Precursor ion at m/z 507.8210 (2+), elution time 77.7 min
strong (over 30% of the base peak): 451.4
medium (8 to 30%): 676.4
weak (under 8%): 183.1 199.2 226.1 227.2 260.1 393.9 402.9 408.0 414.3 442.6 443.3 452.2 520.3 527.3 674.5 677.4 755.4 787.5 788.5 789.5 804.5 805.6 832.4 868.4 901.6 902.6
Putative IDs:
1. IPQGVFLLK (0.99)
Modifications: none | Intensity explained: 77% | Neutral mass: 1013.627 Da | Residues the ladder does not order: G4-L7, L8-K9
Interpreted peaks:
y8^2 451.4
y6 676.4
y6 iso1 677.4
b7 755.4
y7-NH3 787.5
y7 804.5
y7 iso1 805.6
y8 901.6
y8 iso1 902.6

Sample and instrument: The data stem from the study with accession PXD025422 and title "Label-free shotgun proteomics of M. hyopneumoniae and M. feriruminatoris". Organisms in this study: Mesomycoplasma hyopneumoniae 232 and Mycoplasma feriruminatoris. The sample: strain: 232; material: cells; medium: Hayflick medium without glucose with 0.5% sodium pyruvate; time: 48 h growth. Digested with trypsin. The spectra come from LTQ Orbitrap Velos, and fragmentation was by CID. Low-resolution MS/MS; allow 0.5 m/z on fragment masses.